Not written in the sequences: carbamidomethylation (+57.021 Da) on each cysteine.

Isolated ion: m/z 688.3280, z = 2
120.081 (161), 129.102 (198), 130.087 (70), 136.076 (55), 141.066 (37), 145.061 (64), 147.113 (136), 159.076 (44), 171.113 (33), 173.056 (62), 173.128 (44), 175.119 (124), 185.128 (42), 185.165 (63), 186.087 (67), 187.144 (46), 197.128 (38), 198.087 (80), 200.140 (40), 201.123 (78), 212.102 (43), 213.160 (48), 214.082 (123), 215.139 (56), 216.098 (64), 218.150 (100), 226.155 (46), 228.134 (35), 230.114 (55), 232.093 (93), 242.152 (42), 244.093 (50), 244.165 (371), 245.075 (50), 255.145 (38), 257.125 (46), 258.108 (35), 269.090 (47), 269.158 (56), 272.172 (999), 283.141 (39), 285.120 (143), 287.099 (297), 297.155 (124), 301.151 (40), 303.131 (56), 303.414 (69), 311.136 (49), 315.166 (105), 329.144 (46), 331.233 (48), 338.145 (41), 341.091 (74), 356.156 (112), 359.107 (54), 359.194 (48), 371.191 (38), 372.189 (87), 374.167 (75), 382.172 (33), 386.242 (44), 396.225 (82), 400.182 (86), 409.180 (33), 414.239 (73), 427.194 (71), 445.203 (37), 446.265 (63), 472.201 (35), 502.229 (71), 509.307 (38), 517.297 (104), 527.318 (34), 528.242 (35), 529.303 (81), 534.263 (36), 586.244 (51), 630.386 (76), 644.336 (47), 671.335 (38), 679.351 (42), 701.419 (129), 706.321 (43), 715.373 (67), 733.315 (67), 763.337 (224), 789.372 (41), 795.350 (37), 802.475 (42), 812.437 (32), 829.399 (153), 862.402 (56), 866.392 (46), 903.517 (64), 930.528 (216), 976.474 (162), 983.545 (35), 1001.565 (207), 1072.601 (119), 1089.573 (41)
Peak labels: 244.165 = y2, 287.099 = b3, 129.102 = y1-H2O, 976.474 = y9, 120.081 = immonium F, 829.399 = y8, 147.113 = y1, 372.189 = a4, 400.182 = b4, 529.303 = y5, 130.087 = y1-NH3, 715.373 = y7, 145.061 = a2, 173.056 = b2, 244.093 = internal ADG, 359.194 = y3, 269.090 = b3-H2O, 644.336 = y6, 226.155 = y2-H2O, 1089.573 = y10, 382.172 = b4-H2O
Plausible peptides:
1. DGNLFNADGIDPK	secure, 99%
Modifications: none | Chemical formula: C59H90N16O22 | Share of listed intensity explained: 27% | Backbone bonds with an ion: 10 of 12 | Protein match: Glutamate dehydrogenase (GLUD2, A0A2B4RI81) | Organism: Stylophora pistillata | Observed mass: 1374.641 Da | Order not shown by the fragments: D1-G2, G9-I10
Another precursor seems to contribute: SGSAAATQAIADIAK [z=2] - 218.150 = y2, 232.093 = b3, 303.131 = b4, 331.233 = y3, 374.167 = b5, 445.203 = b6, 446.265 = y4, 517.297 = y5, 630.386 = y6, 701.419 = y7, 930.528 = y9, 1001.565 = y10, 1072.601 = y11

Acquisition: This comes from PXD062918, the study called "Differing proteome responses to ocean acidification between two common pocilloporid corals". The sample derives from Stylophora pistillata. The sample: material: whole body tissue; treatment: seawater pCO2 ~480 ppm (control); time: 62 days; medium: seawater at 28 C; method: Q Exactive HF, label-free. Proteins were proteolysed with trypsin. Tandem mass spectra were obtained by HCD.